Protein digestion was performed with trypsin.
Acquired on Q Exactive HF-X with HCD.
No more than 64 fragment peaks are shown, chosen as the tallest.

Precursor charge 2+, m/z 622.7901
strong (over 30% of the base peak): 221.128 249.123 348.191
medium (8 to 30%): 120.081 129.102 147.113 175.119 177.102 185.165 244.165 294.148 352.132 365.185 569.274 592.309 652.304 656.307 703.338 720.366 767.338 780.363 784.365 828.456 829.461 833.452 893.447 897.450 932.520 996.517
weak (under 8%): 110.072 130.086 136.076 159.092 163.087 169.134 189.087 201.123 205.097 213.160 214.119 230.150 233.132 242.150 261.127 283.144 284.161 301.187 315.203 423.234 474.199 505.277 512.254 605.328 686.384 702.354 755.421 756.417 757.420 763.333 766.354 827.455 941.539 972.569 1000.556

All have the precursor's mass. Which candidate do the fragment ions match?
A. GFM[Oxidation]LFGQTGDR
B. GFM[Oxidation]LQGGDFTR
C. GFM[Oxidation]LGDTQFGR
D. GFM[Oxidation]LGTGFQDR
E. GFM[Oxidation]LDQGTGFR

Option: B; peptide: GFM[Oxidation]LQGGDFTR. In terms of matched b and y ions, the counts are 5 for A, 7 for B, 5 for C, 5 for D and 5 for E.

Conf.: confident, 99%
Matched peaks: 120.08 = immonium F, 175.12 = y1, 177.10 = a2, 205.10 = b2, 352.13 = b3, 423.23 = y3, 652.30 = y6, 763.33 = y7-NH3, 780.36 = y7, 893.45 = y8
Probably co-isolated: TFVIQSGFAM[Oxidation]K [z=2] - 147.11 = y1, 249.12 = b2, 294.15 = y2, 348.19 = b3, 365.19 = y3, 512.25 = y4, 569.27 = y5, 656.31 = y6, 784.37 = y7, 897.45 = y8, 996.52 = y9